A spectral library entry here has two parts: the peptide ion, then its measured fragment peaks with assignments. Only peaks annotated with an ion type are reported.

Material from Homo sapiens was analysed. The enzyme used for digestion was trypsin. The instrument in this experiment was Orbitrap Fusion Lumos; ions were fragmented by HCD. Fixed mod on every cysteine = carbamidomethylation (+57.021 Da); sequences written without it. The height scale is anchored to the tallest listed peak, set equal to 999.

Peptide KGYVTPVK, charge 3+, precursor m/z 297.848
84.080 999 Imm-K-17
129.102 270 y1-18
130.086 228 y1-17
136.075 382 Imm-Y
147.113 351 y1
172.120 102 y3(2+)
246.181 191 y2
343.234 109 y3
349.187 229 b3
Certainty: 99%